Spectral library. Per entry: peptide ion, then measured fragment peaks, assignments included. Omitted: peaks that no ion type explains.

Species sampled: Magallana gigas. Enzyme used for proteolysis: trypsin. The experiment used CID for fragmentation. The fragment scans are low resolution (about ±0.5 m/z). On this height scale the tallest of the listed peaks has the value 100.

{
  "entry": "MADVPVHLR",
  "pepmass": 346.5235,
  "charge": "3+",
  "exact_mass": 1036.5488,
  "MZ": [175.09, 203.06, 213.29, 311.37, 318.18, 340.64, 360.93, 418.43, 425.31, 453.93, 621.40, 622.44],
  "rel": [9, 8, 3, 16, 2, 5, 12, 51, 3, 100, 6, 3],
  "assignment": ["y1", "b2", "y3++", "y5++", "b3", "precursor-H2O+++", "y6++", "y7++", "y3", "y8++", "y5", "y5 M+1"]
}
ID confidence: 99%

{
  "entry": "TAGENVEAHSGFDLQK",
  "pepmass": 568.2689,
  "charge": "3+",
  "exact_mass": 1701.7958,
  "MZ": [557.26, 616.03, 673.05, 737.50, 766.09, 801.27],
  "rel": [5, 3, 9, 4, 100, 4],
  "assignment": ["y10-H2O++", "y11++", "y12++", "y13++", "y14++", "y15++"]
}
ID confidence: 90%

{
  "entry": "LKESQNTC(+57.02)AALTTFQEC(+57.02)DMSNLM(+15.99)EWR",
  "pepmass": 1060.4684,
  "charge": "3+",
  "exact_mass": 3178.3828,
  "MZ": [490.20, 637.15, 864.28, 951.31, 952.39, 1039.20, 1049.43, 1103.44, 1115.01, 1197.37, 1199.55, 1200.50, 1215.69, 1216.47, 1217.52, 1272.19, 1357.50, 1358.45, 1410.41, 1486.38],
  "rel": [29, 32, 50, 69, 50, 65, 39, 29, 30, 29, 100, 72, 45, 57, 39, 49, 37, 33, 41, 38],
  "assignment": ["y3", "y4", "y6", "y7", "y7 M+1", "y16++", "b18++", "b10", "b19++", "y9", "b11-NH3", "b11-NH3 M+1", "b21++", "b11", "b11 M+1", "b22++", "y10", "y10 M+1", "b24++", "y11"]
}
ID confidence: 99%

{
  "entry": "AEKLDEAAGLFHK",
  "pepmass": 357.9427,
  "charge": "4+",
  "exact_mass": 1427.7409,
  "MZ": [173.12, 201.15, 279.34, 301.33, 329.15, 336.92, 372.45, 410.48, 427.96, 431.32, 432.34, 436.91, 453.42, 494.50, 557.26, 601.34, 686.40],
  "rel": [11, 19, 11, 13, 3, 30, 20, 100, 16, 13, 4, 12, 62, 12, 4, 5, 4],
  "assignment": ["a2", "b2", "b5++", "y5++ or a3", "b3", "y6++", "y7++", "y11+++", "y8-H2O++", "y3", "y3 M+1", "y8++", "y12+++", "y9++", "b5", "y5", "b6"]
}
ID confidence: 99%